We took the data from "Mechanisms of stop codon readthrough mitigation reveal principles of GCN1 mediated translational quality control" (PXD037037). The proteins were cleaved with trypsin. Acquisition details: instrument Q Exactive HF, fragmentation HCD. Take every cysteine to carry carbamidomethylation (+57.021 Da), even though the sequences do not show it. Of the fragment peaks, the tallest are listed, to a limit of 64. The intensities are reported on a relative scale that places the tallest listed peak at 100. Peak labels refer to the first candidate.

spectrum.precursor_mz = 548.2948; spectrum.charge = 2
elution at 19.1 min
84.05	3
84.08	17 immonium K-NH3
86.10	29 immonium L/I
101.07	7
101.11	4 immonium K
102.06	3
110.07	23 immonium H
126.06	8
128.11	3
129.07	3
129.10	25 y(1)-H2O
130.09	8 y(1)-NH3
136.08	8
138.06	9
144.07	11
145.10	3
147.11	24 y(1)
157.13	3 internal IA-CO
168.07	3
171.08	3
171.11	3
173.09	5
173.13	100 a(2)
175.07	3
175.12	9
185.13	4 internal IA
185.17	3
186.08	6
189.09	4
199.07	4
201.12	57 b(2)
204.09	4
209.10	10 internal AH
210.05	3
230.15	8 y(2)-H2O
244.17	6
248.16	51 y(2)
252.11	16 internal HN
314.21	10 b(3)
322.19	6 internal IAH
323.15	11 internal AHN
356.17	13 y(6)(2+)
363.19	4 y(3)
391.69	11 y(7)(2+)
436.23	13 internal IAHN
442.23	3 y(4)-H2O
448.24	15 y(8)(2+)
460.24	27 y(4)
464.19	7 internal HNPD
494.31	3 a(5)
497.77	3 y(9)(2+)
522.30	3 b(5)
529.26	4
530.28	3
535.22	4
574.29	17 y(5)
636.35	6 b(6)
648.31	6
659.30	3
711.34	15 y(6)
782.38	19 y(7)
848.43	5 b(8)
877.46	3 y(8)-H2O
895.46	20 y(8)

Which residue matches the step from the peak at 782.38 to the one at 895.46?
The gap is 113.08, which matches leucine or isoleucine (L/I), residue mass 113.08.

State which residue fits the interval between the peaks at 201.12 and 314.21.
The observed gap, 113.09, agrees with the residue mass of leucine or isoleucine (L/I), 113.08.

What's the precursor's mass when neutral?
1094.575 Da, which is the difference m/z − 1.00728 multiplied by 2.

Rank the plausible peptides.
TVIAHNPDTK (near certain, 99%)

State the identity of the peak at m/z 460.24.
Assignment for m/z 460.24: y(4), i.e. the last 4 residues (PDTK), charge 1+.